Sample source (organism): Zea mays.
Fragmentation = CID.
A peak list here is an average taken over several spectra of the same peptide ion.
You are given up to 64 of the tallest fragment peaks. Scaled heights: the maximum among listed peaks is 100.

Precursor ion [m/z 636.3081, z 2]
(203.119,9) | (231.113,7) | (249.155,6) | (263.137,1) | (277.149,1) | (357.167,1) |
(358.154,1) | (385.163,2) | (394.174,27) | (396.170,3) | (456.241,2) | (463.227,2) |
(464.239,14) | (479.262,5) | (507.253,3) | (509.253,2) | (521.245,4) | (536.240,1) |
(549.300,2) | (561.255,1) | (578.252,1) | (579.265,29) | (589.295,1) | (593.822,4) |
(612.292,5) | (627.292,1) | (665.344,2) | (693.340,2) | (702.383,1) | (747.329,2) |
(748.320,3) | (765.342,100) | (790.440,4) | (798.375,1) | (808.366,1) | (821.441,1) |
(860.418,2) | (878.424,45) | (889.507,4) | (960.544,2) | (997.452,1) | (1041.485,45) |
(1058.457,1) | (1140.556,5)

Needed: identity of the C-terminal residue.
Arginine, written R.

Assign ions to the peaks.
203.119 a2, 231.113 b2, 249.155 internal-YI-CO, 263.137 internal-VY, 277.149 internal-YI, 394.174 b3, 463.227 internal-YIW, 464.239 y4, 479.262 a4, 507.253 b4, 521.245 y8++, 561.255 y5-H2O, 578.252 internal-YIWD, 579.265 y5, 627.292 precursor-H2O++, 665.344 a5, 693.340 b5, 747.329 y6-H2O, 748.320 y6-NH3, 765.342 y6, 808.366 b6, 860.418 y7-H2O, 878.424 y7, 1041.485 y8, 1140.556 y9

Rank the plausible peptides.
MVYIWDTTSR
Match probability: 0.99

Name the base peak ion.
That peak, m/z 765.342, is y6: the last 6 residues (WDTTSR), charge 1+.

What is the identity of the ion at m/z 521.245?
You are looking at y8++ at m/z 521.245, which corresponds to the last 8 residues (YIWDTTSR), charge 2+.

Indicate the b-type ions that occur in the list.
b2, b3, b4, b5 and b6.